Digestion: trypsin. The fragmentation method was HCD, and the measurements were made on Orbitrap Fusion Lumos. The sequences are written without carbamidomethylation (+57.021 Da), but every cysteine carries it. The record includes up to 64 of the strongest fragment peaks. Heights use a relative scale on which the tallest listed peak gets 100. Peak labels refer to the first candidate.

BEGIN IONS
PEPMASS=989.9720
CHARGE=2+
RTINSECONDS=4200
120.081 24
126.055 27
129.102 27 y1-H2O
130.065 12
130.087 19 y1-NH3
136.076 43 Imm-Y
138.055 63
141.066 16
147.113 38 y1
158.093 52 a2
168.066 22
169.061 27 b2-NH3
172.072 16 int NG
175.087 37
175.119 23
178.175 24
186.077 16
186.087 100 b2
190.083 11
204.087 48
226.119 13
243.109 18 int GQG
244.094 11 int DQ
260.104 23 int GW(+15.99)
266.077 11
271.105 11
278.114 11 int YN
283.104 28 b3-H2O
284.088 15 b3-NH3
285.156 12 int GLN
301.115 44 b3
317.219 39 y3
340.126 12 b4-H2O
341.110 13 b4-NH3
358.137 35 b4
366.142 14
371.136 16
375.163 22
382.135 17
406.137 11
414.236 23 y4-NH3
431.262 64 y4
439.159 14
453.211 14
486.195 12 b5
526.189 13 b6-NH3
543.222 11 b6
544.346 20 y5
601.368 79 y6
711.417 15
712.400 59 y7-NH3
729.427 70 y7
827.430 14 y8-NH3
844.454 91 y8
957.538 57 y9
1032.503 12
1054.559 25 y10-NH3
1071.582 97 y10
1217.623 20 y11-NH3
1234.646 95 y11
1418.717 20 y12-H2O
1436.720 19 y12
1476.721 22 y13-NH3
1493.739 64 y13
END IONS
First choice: NADGQGW(+15.99)YNLDQGLNGIK
Confidence in the match: 0.90
Cleavages seen: 15 of 17
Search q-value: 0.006
Precursor neutral mass: 1977.929 Da